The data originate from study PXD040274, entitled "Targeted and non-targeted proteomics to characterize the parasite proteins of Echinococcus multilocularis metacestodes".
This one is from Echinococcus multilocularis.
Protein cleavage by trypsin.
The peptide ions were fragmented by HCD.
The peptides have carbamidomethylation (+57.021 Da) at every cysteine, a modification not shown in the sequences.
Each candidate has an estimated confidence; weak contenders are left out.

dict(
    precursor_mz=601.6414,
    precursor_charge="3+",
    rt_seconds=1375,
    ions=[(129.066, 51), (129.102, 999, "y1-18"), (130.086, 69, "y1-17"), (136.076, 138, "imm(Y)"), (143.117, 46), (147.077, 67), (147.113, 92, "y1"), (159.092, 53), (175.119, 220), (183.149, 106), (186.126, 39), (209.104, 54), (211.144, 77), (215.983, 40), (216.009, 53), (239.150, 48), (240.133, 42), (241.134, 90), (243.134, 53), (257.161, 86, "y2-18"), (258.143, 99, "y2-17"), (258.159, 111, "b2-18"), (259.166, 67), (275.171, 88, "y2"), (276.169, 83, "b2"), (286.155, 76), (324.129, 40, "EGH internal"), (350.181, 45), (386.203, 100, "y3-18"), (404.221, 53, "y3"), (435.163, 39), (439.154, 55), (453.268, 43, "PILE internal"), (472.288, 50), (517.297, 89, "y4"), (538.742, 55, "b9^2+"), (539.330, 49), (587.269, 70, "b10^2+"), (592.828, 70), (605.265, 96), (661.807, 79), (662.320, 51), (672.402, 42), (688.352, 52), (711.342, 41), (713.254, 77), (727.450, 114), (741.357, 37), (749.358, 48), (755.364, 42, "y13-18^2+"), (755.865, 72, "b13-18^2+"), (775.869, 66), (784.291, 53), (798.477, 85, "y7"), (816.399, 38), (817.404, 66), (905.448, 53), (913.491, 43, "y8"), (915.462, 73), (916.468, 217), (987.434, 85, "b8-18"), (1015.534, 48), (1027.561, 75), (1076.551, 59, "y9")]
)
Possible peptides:
1. FKQEGHYDAPILEQK, 0.99
Calculated monoisotopic mass: 1801.8999 Da
Bonds covered: 10 of 14
Protein match: Spectrin alpha actinin (EmuJ_000151600, A0A087VZH0)